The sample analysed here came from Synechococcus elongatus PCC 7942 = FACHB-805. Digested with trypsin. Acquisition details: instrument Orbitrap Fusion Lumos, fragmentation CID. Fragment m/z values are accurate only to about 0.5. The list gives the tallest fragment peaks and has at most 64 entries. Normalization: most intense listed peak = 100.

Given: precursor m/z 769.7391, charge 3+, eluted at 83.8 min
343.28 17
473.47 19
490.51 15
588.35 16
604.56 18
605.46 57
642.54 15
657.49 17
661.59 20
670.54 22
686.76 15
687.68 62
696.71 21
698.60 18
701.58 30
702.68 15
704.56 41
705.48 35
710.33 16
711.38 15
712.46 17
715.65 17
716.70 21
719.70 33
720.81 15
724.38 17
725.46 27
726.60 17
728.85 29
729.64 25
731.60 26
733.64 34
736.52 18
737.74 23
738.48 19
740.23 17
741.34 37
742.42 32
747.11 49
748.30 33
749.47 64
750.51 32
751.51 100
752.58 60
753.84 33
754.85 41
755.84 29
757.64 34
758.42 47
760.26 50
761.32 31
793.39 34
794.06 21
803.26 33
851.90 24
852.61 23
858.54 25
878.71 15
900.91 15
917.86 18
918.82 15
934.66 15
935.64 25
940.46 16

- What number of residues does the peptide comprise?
  Length: 15 residues.

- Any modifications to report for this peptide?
  Yes, specifically a TMT 6/10/11-plex tag on the N-terminus and a TMT 6/10/11-plex tag on K15.

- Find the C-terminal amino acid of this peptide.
  K, that is, lysine.

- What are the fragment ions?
  343.28	b1
490.51	y2
588.35	y3-17
605.46	y3 or y8^2+
686.76	y9^2+
687.68	b9^2+
704.56	y4
715.65	y10^2+
731.60	b4
851.90	b12^2+
934.66	y13^2+ or y6
935.64	b6

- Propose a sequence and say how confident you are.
  [+229.1629]-IPYQFGYQFTEVDNK[+229.1629] (almost certain, 99%)

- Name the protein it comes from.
  Uncharacterized protein (Synpcc7942_0757, Q31Q80), residues 121 to 135.